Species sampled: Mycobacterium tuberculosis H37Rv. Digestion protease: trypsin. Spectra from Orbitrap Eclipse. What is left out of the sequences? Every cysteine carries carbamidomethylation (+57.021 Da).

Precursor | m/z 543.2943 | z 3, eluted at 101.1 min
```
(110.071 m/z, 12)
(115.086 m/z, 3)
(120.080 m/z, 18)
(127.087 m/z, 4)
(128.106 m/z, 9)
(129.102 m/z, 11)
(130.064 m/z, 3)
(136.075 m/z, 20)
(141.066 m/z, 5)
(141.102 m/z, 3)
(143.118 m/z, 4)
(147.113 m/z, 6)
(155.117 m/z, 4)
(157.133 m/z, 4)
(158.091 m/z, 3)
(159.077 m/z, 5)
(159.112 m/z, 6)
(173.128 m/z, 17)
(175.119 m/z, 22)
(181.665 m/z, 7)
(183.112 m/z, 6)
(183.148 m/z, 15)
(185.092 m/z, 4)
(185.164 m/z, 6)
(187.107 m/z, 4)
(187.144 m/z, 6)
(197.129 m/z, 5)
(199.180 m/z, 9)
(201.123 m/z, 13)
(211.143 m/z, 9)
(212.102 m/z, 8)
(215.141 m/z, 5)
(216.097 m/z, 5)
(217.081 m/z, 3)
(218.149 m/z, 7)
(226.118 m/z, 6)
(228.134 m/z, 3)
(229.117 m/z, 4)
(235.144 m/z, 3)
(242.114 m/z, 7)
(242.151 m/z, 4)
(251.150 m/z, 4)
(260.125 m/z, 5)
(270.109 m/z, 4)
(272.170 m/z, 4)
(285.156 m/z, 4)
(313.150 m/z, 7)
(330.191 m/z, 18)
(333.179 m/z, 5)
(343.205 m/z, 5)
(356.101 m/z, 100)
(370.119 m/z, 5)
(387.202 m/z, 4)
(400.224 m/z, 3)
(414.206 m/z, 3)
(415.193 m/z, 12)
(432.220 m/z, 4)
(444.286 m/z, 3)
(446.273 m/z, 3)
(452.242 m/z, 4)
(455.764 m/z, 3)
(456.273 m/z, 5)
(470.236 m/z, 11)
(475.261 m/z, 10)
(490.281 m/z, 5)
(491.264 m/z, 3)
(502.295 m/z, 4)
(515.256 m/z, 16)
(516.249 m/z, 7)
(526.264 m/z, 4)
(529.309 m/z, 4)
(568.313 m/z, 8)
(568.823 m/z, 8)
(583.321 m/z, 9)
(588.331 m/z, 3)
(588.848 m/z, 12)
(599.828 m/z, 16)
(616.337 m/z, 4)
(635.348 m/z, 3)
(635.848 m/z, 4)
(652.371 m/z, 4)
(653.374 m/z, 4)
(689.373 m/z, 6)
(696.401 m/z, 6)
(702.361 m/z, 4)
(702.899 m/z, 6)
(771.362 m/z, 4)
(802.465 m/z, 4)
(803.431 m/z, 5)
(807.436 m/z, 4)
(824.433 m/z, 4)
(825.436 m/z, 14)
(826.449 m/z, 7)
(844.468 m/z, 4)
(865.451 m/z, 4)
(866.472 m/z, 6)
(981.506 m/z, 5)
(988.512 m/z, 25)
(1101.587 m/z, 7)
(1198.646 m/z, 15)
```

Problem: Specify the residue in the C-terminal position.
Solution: Lysine (K)

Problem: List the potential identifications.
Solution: VTGTAPIYEILHDAK
Confidence in the match: 99%

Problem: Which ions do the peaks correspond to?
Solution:
m/z 110.071: immonium H
m/z 129.102: y(1)-H2O
m/z 136.075: immonium Y
m/z 147.113: y(1)
m/z 173.128: a(2)
m/z 183.112: b(2)-H2O
m/z 201.123: b(2)
m/z 218.149: y(2)
m/z 242.114: internal-TGT-H2O
m/z 260.125: internal-TGT
m/z 333.179: y(3)
m/z 470.236: y(4)
m/z 583.321: y(5)
m/z 599.828: y(10)²⁺
m/z 616.337: internal-PIYEI
m/z 635.348: y(11)²⁺
m/z 635.848: y(11)²⁺+i
m/z 696.401: y(6)
m/z 803.431: b(8)
m/z 807.436: y(7)-H2O
m/z 825.436: y(7)
m/z 988.512: y(8)
m/z 1101.587: y(9)
m/z 1198.646: y(10)

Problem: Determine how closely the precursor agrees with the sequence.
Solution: Compared with the calculated m/z (543.2945), the error amounts to -0.4 ppm.